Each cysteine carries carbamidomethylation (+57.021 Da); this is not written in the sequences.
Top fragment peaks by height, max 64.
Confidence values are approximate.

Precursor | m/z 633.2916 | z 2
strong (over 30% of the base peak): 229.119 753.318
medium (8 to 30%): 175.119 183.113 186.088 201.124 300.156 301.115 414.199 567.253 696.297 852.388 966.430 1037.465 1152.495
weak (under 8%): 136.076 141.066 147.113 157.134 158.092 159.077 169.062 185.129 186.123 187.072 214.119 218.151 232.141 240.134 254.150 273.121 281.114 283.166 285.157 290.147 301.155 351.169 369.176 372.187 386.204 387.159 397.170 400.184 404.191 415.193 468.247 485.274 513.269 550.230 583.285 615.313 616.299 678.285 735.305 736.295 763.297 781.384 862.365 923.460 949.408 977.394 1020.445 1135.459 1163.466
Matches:
#1 LDANVGEYNDR [99%]
Mods: none; Calculated mass: 1264.5684 Da; Mass error: +0.2 ppm; Intensity explained: 81%; Bond coverage: 10 of 10; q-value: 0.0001; Organism: Bombyx mori; Observed mass: 1264.569 Da
Labelled peaks: y1 = 175.119 | y2 = 290.147 | y3 = 404.191 | y4 = 567.253 | y5 = 696.297 | y6 = 753.318 | y7 = 852.388 | y8 = 966.430 | y9 = 1037.465 | y10 = 1152.495 | b2 = 229.119 | b3 = 300.156 | b4 = 414.199 | b5 = 513.269 | y1-17 = 158.092 | y2-17 = 273.121 | y3-17 = 387.159 | y4-17 = 550.230 | y5-18 = 678.285 | y6-18 = 735.305 | y6-17 = 736.295 | y8-17 = 949.408 | y9-17 = 1020.445 | y10-17 = 1135.459 | b4-17 = 397.170 | a2 = 201.124 | a4 = 386.204 | a5 = 485.274 | int(DA-28) = 159.077 | int(AN) = 186.088 | int(NV-28) = 186.123 | int(DA) = 187.072 | int(NV) = 214.119 | int(ANV) = 285.157 | int(DAN) = 301.115 | int(DANV) = 400.184 | immonium Y = 136.076

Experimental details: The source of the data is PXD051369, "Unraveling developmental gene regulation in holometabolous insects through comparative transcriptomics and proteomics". Sample organism: Bombyx mori. The sample was digested using trypsin. Which instrument and fragmentation? Orbitrap Exploris 480 and HCD.